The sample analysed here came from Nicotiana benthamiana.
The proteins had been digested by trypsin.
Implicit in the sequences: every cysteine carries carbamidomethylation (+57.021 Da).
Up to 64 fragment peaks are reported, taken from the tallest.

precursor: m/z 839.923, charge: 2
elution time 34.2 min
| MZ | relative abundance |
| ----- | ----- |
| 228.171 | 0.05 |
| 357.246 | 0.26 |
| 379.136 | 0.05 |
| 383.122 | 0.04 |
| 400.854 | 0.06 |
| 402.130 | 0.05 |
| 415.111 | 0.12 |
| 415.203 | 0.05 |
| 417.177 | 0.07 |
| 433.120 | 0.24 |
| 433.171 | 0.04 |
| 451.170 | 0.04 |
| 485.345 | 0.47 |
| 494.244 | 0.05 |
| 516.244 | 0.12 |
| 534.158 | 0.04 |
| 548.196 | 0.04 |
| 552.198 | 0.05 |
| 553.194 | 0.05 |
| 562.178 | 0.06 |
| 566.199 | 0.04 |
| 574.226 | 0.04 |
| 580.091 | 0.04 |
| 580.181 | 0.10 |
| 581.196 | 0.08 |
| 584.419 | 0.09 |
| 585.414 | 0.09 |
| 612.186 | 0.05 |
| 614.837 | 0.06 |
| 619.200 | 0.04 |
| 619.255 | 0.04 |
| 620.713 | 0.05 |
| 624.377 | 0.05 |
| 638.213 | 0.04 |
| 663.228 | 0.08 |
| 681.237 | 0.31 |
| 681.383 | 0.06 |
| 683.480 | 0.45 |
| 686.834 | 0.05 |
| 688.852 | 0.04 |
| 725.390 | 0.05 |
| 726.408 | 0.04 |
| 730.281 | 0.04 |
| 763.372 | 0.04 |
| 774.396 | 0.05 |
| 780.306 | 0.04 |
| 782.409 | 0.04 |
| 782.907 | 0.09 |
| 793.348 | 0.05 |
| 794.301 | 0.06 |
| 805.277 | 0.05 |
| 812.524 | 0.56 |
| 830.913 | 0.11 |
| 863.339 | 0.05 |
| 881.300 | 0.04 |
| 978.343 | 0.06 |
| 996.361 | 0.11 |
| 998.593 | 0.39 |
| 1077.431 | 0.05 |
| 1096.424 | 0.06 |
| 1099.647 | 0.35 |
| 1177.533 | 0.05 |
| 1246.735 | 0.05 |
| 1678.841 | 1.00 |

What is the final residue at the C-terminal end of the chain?
K, that is, lysine.

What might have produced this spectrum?
DDSDFTWEVVKPLK
Posterior probability: 0.99

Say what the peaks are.
  228.171 VK internal
  357.246 y3
  415.111 b4-18
  417.177 TWE internal
  433.120 b4
  485.345 y4
  516.244 TWEV internal
  552.198 a5
  562.178 b5-18
  580.181 b5
  584.419 y5
  663.228 b6-18
  681.237 b6
  681.383 y11^2+
  683.480 y6
  782.409 y13^2+
  812.524 y7
  830.913 parent-18^2+
  978.343 b8-18
  996.361 b8
  998.593 y8
  1077.431 b9-18
  1099.647 y9
  1246.735 y10
  1678.841 parent

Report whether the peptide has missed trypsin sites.
Count: 0.

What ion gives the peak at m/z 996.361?
The ion b8 gives the peak at m/z 996.361; it corresponds to the first 8 residues (DDSDFTWE), charge 1+.